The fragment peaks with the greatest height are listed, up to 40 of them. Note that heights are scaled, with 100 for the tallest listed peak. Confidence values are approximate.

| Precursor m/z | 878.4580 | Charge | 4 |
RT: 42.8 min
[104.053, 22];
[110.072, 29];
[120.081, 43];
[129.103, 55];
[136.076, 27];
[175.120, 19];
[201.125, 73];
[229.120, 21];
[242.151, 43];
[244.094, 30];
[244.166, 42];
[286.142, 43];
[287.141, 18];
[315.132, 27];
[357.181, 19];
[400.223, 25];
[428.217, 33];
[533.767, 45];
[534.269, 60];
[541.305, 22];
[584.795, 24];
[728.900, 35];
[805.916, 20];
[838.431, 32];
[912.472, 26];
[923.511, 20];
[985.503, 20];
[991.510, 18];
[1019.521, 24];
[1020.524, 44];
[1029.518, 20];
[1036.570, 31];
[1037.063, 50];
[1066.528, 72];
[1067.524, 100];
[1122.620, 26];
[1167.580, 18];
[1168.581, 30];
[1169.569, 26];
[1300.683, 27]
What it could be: {"AGDALLFAHGFNIHFGQIEPPKDVDVFM[Oxidation]IAPK": "weak, 60%", "another sequence or form": "weak, 40%"}
Precursor neutral mass: 3509.803 Da
What each peak is: 244.166 (y(2) +PK), 244.094 (b(3) +AGD), 315.132 (b(4) +A), 428.217 (b(5) +L), 541.305 (b(6) +L), 129.103 (y(1)-H2O), 400.223 (a(5)), 104.053 (immonium M), 110.072 (immonium H), 120.081 (immonium F)
Probable second peptide in the scan: DIGMLELAEKAGIKYPLIDVAVTPMGNGAGHAVR/4 at m/z 877.47, with 175.120 (y(1)), 229.120 (b(2)), 286.142 (b(3)), 838.431 (y(9)), 1066.528 (y(11)), 1167.580 (y(12))

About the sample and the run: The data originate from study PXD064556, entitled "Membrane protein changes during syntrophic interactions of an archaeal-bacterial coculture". The study's record names Nitratidesulfovibrio vulgaris str. Hildenborough and Methanococcus maripaludis S2. Experimental condition: material: whole cells; medium: CCMA medium, anaerobic, 37 °C; time: stationary phase. The digestion used trypsin. The mass spectrometer used was Orbitrap Exploris 480, with HCD as the fragmentation method.